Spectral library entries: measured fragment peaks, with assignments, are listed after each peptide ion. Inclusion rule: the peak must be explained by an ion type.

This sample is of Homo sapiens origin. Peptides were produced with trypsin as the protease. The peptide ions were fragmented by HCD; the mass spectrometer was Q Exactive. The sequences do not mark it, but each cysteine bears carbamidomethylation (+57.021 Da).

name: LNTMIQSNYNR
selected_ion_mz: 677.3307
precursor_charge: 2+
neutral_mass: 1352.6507
m_z: [101.071, 104.053, 136.075, 175.119, 198.086, 200.138, 205.099, 211.107, 216.097, 228.134, 233.095, 272.133, 289.160, 311.171, 329.126, 329.181, 347.137, 442.208, 452.223, 460.217, 549.238, 566.266, 653.299, 763.342, 764.333, 781.356, 877.408, 894.440, 1025.480, 1109.495, 1126.530]
rel: [5, 7, 8, 15, 8, 7, 12, 12, 12, 49, 14, 7, 7, 30, 6, 47, 8, 7, 9, 4, 5, 8, 47, 9, 21, 100, 5, 75, 34, 6, 35]
label: ["immonium Q", "immonium M", "immonium Y", "y1", "internal-NT-H2O", "a2", "internal-TM-CO", "b2-NH3", "internal-NT", "b2", "internal-TM", "y2-NH3", "y2", "b3-H2O", "internal-NTM-H2O", "b3", "internal-NTM", "b4-H2O", "y3", "b4", "y4-NH3", "y4", "y5", "y6-H2O", "y6-NH3", "y6", "y7-NH3", "y7", "y8", "y9-NH3", "y9"]
ID confidence: very high, 99%

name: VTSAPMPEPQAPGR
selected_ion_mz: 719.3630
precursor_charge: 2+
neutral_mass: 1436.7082
m_z: [101.071, 102.055, 173.128, 175.119, 183.112, 201.123, 226.117, 270.144, 329.190, 341.182, 359.191, 426.219, 625.338, 851.436, 982.464, 1079.526, 1237.577]
rel: [10, 19, 27, 22, 19, 72, 16, 39, 13, 10, 10, 18, 60, 100, 11, 100, 11]
label: ["immonium Q", "immonium E", "a2", "y1", "b2-H2O", "b2", "internal-APG", "b3-H2O", "y3", "b4-H2O", "b4", "y8(2+)", "y6", "y8", "y9", "y10", "y12"]
ID confidence: very high, 99%